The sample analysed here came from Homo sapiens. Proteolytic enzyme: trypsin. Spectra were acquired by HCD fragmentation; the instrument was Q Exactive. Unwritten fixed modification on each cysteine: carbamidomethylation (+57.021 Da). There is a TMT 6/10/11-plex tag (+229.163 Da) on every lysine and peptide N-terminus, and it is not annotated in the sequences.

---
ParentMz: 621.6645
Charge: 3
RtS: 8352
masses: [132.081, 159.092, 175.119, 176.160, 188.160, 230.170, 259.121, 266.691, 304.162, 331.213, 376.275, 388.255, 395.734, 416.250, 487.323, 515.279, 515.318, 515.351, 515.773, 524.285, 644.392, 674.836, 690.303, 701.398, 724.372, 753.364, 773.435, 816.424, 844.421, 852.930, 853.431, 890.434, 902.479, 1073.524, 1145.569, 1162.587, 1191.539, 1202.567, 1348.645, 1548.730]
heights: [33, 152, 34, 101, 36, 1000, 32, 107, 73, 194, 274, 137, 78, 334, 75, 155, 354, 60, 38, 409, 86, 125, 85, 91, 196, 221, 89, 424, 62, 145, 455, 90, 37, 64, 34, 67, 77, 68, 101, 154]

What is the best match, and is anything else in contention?
WVWDQEEERK (confidence 99%)

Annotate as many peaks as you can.
376.275 → y1
266.691 → y2++
331.213 → y3++
395.734 → y4++
524.285 → y6++
1162.587 → y7
674.836 → y8++
724.372 → y9++
416.250 → b1
515.318 → b2
701.398 → b3
816.424 → b4
1073.524 → b6
1202.567 → b7
515.351 → y2-NH3
644.392 → y3-NH3
773.435 → y4-NH3
902.479 → y5-NH3
515.279 → y6-H2O++
515.773 → y6-NH3++
1145.569 → y7-NH3
388.255 → a1
487.323 → a2
159.092 → immonium W
230.170 → cleaved tag